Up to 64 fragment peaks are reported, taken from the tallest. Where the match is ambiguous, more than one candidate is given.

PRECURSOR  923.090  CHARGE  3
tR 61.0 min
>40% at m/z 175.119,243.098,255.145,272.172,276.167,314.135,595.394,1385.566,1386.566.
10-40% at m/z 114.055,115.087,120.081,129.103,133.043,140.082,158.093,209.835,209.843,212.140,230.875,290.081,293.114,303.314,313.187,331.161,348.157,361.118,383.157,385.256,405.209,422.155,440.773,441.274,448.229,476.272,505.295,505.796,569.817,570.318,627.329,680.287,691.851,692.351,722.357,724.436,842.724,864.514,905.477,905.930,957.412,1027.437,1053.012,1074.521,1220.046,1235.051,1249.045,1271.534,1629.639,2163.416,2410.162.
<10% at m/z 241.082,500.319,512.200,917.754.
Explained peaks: y1 +R (175.119); y2 +P (272.172); y3 +L (385.256); y5 +PL (595.394); y6 +E (724.436); y7++ +R (440.773); y8++ +E (505.295); y9++ +E (569.817); y10++ +D (627.329); y11++ +E (691.851); y15++ (905.930); b1 +[Acetyl]-A (114.055); b2 +E (243.098); b3 +A (314.135); b8 (957.412); b12 (1385.566); b14 +ED (1629.639); y1-NH3 (158.093); y2-NH3 (255.145); y18-NH3++ (1074.521); int C[Carbamidomethyl]E (290.081); int EAC[Carbamidomethyl] (361.118); imm. C(cam) (133.043); y7++ 13C (441.274); y8++ 13C (505.796); y9++ 13C (570.318); y11++ 13C (692.351); b12 13C (1386.566)
Likeliest peptide: [Acetyl]-AEAC[Carbamidomethyl]EPTRPSEDEDEEREPLLPR (firm)
Molecular formula: C113H179N33O46S
Backbone bonds with an ion: 14 of 22
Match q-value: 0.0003
Protein's organism: Mus musculus
Precursor neutral mass: 2766.248 Da
Order not fixed by the main ion series: C4-R8, P9-D12, P19-L20

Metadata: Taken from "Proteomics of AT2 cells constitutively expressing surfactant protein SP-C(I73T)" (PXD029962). The sample is from Mus musculus. AT2 cells isolated, proteins extracted by MPLEx, reduced, alkylated, trypsin digested, C18 desalted; nanoLC (70 cm C18) on Q Exactive HF-X, data-dependent HCD, label-free. The proteins underwent trypsin digestion. MS2 fragmentation method: HCD.